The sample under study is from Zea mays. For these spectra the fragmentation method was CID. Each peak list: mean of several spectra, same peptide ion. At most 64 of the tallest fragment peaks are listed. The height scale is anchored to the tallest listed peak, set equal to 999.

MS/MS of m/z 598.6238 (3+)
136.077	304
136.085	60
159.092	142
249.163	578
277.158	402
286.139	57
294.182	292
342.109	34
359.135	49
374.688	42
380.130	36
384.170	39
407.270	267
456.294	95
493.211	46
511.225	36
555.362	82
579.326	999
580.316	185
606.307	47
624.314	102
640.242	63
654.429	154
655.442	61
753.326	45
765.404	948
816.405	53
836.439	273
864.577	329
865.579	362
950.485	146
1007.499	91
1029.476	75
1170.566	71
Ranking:
1. YLLSM(ox)YGNAWGDLFK (secure)
Backbone bonds with an ion: 9 of 14 | Residues the ladder does not order: Y1-L2, L3-M5, G11-D12, F14-K15
Fragment assignments: [(294.182, "y2"), (407.270, "y3"), (579.326, "y5"), (765.404, "y6"), (836.439, "y7"), (950.485, "y8"), (1007.499, "y9"), (1170.566, "y10"), (277.158, "b2"), (624.314, "b5"), (1029.476, "b9"), (374.688, "y6-NH3^2"), (606.307, "b5-H2O"), (249.163, "a2"), (286.139, "int GDL"), (359.135, "int WGD"), (511.225, "int LSM(ox)Y"), (136.077, "imm. Y"), (159.092, "imm. W")]